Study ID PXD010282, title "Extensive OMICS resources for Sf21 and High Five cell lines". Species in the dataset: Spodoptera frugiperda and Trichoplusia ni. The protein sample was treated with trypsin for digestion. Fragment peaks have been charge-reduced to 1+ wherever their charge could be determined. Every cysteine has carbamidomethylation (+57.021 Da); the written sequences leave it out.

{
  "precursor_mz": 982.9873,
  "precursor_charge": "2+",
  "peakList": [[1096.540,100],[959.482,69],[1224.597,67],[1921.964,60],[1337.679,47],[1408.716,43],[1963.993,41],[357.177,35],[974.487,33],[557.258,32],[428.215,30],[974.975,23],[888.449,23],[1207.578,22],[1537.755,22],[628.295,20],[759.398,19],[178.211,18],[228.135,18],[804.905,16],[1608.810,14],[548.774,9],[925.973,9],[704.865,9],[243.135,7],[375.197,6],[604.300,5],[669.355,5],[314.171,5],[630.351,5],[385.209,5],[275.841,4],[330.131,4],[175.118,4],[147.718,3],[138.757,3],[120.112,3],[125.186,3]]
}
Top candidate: (carb)-ALEAEALQHAEELAAAER
Reliability: good
Modifications: carbamylation on the N-terminus | Monoisotopic mass: 1963.9599 Da | Precursor mass error: +0.1 ppm | Share of listed intensity explained: 81% | Cleavages seen: 14 of 17 | Source protein: Myosin heavy chain, non-muscle isoform X1 (LOC113492215, A0A7E5VAS2) | Observed mass: 1963.960 Da
Marked peaks:
175.118: y1
228.135: b2
243.135: int LE
314.171: int LEA
330.131: int EAE
357.177: b3
375.197: y3
385.209: int AEAL
428.215: b4
548.774: y10++
557.258: b5
604.300: y11-NH3++
628.295: b6
630.351: y6
669.355: y12++
704.865: y13++
759.398: y7
804.905: y15++
888.449: y8
925.973: y17++
959.482: y9
974.487: parent-NH3++
1096.540: y10
1207.578: y11-NH3
1224.597: y11
1337.679: y12
1408.716: y13
1537.755: y14
1608.810: y15